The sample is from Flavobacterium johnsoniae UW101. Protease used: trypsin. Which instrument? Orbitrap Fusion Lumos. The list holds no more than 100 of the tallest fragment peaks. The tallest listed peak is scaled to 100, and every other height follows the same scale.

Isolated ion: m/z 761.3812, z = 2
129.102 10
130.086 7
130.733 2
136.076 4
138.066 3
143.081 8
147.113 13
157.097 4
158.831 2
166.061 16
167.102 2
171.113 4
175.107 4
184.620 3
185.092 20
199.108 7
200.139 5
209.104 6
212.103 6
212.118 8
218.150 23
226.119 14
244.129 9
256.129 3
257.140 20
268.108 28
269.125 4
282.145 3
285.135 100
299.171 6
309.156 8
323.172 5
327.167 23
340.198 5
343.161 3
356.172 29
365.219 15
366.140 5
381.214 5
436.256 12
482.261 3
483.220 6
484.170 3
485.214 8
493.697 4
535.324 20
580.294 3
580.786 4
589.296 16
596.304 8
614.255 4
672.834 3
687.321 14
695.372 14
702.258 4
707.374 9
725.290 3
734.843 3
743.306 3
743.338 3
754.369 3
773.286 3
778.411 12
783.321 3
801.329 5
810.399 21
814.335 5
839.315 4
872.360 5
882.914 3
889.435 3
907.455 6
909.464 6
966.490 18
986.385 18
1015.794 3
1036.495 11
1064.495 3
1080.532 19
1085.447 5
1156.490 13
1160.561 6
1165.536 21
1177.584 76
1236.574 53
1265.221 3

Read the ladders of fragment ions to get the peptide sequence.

Since the precursor at m/z 761.3812 has charge 2+, its neutral mass is 1520.748 Da.

For the y series, read from the C-terminus and start from water plus a proton (19.018):
y1 147.113: +128.095 = K
y2 218.150: +71.037 = A
y3 381.214: +163.064 = Y
y4 482.261: +101.047 = T
y5 596.304: +114.043 = N
y6 695.372: +99.068 = V
y7 810.399: +115.027 = D
y8 909.464: +99.065 = V
y9 966.490: +57.026 = G
y10 1080.532: +114.042 = N
y11 1177.584: +97.052 = P
From the last y ion to the whole peptide (MH+): 344.17 = an unresolved gap

Stepping through the b ions from the N-terminus, beginning from a proton (1.007):
b2 143.081: +142.074 = a mass that would fit A + A
b3 244.129: +101.048 = T

b 244.129 plus y 1177.584 differs from the neutral mass plus two protons by 101.05 = T

Putting the steps together: <142.074>TTPNGVDVNTYAK. This is not a full sequence.

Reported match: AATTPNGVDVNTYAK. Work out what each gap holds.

- AA: calculated 142.074, observed 142.074
The whole peptide comes to 1520.747 Da, against 1520.748 measured.

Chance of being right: 0.99
Peak identities:
* 129.102 = y1-H2O+
* 130.086 = y1-NH3+
* 136.076 = imm. Y
* 143.081 = b2+
* 147.113 = y1+
* 200.139 = y2-H2O+
* 218.150 = y2+
* 226.119 = b3-H2O+
* 244.129 = b3+
* 269.125 = internal PNG
* 327.167 = b4-H2O+
* 381.214 = y3+
* 482.261 = y4+
* 483.220 = internal PNGVD
* 580.294 = y11-H2O++
* 580.786 = y11-NH3++
* 589.296 = y11++
* 596.304 = y5+
* 695.372 = y6+
* 810.399 = y7+
* 909.464 = y8+
* 966.490 = y9+
* 1080.532 = y10+
* 1160.561 = y11-NH3+
* 1177.584 = y11+
Another precursor seems to contribute: FHAEEEAGDVAFAK, charge 2, m/z 760.85; its peaks: b2+ 285.135, b3+ 356.172, y3+ 365.219, y4+ 436.256, b4+ 485.214, y5+ 535.324, b5+ 614.255, y7+ 707.374, y8+ 778.411, b7+ 814.335, y9+ 907.455, b9+ 986.385, y10+ 1036.495, b10+ 1085.447, b11+ 1156.490, y11+ 1165.536, y12+ 1236.574